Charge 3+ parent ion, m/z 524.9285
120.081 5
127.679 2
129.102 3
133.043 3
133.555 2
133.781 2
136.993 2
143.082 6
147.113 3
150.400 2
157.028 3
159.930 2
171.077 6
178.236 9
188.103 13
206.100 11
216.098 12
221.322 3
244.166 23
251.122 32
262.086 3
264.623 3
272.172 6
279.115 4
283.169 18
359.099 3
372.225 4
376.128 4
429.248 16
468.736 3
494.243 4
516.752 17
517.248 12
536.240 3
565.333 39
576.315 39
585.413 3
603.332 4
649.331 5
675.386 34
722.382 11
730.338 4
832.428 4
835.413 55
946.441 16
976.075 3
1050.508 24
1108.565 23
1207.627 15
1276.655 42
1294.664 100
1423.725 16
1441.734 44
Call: MFSVNQSVDHRPR
Confidence: 0.99
Calculated mass: 1571.7627 Da
Precursor mass error: +0.6 ppm
Explained intensity: 51%
Bond coverage: 6 of 12
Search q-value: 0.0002
Stretches of unproven order: N5-D9, H10-R11, P12-R13
Assignments: 120.081 = F immonium, 188.103 = internal-QS-CO, 216.098 = internal-QS, 251.122 = a2, 272.172 = y2, 279.115 = b2, 283.169 = y4^2, 565.333 = y4, 1108.565 = y9, 1207.627 = y10, 1276.655 = y11-H2O, 1294.664 = y11, 1423.725 = y12-H2O, 1441.734 = y12

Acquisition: The study's record names Spodoptera frugiperda and Trichoplusia ni. Sample details: strain: High Five; material: cells; extract: tryptic peptides, high pH reversed-phase prefractionated; method: MaxQuant Andromeda peak list, HCD FTMS. Protein digestion was performed with trypsin. Peaks come from MaxQuant's processed lists, in which most multiply charged fragments are given as 1+.